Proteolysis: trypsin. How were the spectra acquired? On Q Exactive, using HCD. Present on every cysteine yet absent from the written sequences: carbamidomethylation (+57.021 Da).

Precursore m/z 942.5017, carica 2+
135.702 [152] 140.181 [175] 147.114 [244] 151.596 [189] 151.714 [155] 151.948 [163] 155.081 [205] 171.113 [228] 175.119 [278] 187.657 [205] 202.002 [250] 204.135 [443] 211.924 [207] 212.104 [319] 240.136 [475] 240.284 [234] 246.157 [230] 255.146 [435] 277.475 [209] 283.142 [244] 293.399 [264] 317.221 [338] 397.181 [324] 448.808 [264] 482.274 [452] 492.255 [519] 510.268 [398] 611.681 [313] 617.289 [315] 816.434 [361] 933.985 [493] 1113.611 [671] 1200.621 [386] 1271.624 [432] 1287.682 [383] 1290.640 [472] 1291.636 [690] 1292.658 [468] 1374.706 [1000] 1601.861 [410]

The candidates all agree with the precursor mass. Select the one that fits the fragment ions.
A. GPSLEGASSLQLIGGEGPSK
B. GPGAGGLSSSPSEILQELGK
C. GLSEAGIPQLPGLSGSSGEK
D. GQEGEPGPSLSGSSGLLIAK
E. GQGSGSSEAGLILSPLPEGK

Answer: B

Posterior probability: 0.99
What each peak is: 147.114 [y(1) +K]; 204.135 [y(2) +G]; 317.221 [y(3) +L]; 1113.611 [y(10)]; 1287.682 [y(12) +SS]; 1374.706 [y(13) +S]; 1601.861 [y(16) +GGL]; 155.081 [b(2) +GP]; 212.104 [b(3) +G]; 283.142 [b(4) +A]; 397.181 [b(6) +GG]; 510.268 [b(7) +L]; 492.255 [b(7)-H2O]; 1292.658 [b(15)-H2O]; 255.146 [a(4)]; 482.274 [a(7)]; 933.985 [p-NH3(2+)]; 171.113 [int. GL]